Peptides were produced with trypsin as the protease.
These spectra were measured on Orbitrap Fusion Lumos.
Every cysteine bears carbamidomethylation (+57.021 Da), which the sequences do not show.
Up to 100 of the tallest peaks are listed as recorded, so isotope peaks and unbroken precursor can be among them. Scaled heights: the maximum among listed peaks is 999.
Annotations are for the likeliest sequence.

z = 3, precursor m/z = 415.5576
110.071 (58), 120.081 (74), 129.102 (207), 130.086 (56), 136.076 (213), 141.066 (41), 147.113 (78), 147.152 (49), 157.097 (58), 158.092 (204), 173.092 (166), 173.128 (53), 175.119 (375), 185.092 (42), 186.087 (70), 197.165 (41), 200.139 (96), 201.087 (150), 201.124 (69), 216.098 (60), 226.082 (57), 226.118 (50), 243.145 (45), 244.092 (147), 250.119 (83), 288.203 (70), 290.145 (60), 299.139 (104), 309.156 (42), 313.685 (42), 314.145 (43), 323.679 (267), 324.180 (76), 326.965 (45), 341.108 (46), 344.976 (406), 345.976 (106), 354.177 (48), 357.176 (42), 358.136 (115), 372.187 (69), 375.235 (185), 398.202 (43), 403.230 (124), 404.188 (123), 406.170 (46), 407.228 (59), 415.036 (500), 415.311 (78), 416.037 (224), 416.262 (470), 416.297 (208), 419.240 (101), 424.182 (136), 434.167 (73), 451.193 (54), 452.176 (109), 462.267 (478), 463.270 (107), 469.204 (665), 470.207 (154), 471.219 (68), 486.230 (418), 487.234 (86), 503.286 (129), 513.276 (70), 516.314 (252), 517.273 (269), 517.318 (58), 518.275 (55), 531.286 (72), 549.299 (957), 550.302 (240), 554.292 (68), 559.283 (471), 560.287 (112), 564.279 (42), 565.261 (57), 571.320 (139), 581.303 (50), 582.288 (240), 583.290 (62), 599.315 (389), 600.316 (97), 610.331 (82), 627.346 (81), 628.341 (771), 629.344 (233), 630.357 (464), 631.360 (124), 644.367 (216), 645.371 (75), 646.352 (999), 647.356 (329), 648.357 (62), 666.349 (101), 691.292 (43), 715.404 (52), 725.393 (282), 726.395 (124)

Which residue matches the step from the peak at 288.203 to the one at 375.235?
Here the gap is 87.032, a match for serine (S) with its residue mass of 87.032.

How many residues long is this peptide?
11 amino acid residues.

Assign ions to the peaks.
[(157.097, "internal PS-CO"), (158.092, "y1-NH3"), (173.128, "internal SL-CO"), (175.119, "y1"), (185.092, "internal PS"), (201.124, "internal SL"), (216.098, "internal NE-CO"), (226.082, "internal NE-H2O"), (226.118, "b2-NH3"), (243.145, "b2"), (244.092, "internal NE"), (288.203, "y2"), (323.679, "y6(2+)"), (324.180, "y6(2+) 13C"), (354.177, "b3-H2O"), (357.176, "internal ENL"), (358.136, "internal NEN"), (372.187, "b3"), (375.235, "y3"), (462.267, "y4"), (463.270, "y4 13C"), (469.204, "b4-NH3"), (470.207, "b4-NH3 13C"), (471.219, "internal NENL"), (486.230, "b4"), (487.234, "b4 13C"), (531.286, "y5-H2O"), (549.299, "y5"), (550.302, "y5 13C"), (571.320, "a5"), (581.303, "b5-H2O"), (582.288, "b5-NH3"), (583.290, "b5-NH3 13C"), (599.315, "b5"), (600.316, "b5 13C"), (628.341, "y6-H2O"), (629.344, "y6-H2O 13C"), (646.352, "y6"), (647.356, "y6 13C"), (648.357, "y6 13C2")]

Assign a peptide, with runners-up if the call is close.
KNENLPSSSLR, 99%

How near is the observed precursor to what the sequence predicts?
Calc. m/z 415.5580, error -0.9 ppm.

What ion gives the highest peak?
That peak, m/z 646.352, is y6: the last 6 residues (PSSSLR), charge 1+.